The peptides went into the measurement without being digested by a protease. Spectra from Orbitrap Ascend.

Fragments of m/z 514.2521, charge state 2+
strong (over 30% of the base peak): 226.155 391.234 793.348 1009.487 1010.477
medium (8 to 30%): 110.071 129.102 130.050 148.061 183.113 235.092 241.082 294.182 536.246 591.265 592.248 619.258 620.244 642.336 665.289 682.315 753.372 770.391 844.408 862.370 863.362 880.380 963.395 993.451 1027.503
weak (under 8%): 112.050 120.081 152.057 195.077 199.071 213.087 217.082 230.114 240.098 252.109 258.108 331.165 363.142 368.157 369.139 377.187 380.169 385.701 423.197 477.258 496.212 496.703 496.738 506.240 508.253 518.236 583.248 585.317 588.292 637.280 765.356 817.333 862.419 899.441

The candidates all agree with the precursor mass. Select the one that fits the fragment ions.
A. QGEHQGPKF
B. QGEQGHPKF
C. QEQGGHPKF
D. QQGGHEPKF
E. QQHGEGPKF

C, which is QEQGGHPKF. Matched fragment ions of the b and y series: 5 for A, 6 for B, 9 for C, 5 for D and 5 for E.

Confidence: high, 99%
Marked peaks:
| m/z | ion |
|---|---|
| 294.182 | y2 |
| 391.234 | y3 |
| 585.317 | y5 |
| 642.336 | y6 |
| 770.391 | y7 |
| 385.701 | y7^2+ |
| 899.441 | y8 |
| 258.108 | b2 |
| 862.419 | b8 |
| 753.372 | y7-NH3 |
| 377.187 | y7-NH3^2+ |
| 240.098 | b2-H2O |
| 241.082 | b2-NH3 |
| 368.157 | b3-H2O |
| 369.139 | b3-NH3 |
| 619.258 | b6-H2O |
| 620.244 | b6-NH3 |
| 844.408 | b8-H2O |
| 423.197 | b8-NH3^2+ |
| 230.114 | a2 |
| 1027.503 | parent |
| 252.109 | int. GGH |
| 380.169 | int. QGGH |
| 110.071 | imm. H |
| 120.081 | imm. F |